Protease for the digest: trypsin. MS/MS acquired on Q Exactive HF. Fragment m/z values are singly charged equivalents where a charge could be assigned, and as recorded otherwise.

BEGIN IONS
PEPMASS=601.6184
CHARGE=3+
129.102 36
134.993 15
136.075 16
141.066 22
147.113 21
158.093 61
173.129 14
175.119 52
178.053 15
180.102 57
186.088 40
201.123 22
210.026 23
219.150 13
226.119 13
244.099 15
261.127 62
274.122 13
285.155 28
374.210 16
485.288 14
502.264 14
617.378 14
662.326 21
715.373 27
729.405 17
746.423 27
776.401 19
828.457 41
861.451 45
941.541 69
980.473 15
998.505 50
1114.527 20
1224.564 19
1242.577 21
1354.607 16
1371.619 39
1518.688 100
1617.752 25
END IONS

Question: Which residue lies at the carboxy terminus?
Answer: Arginine, written R.

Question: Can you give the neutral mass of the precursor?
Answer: 1801.833 Da. Working: subtract the proton mass 1.00728 from the m/z, then multiply by 3.

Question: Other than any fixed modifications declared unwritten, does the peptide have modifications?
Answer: No modification to report.

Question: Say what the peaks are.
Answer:
175.119: y1
617.378: y5
746.423: y6
861.451: y7
998.505: y8
1242.577: y10
1371.619: y11
1518.688: y12
1617.752: y13
186.088: b2
285.155: b3
729.405: y6-NH3
1224.564: y10-H2O
1354.607: y11-NH3
158.093: a2

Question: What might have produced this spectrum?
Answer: NAVFEEDHDEMVIVR
Match confidence: very high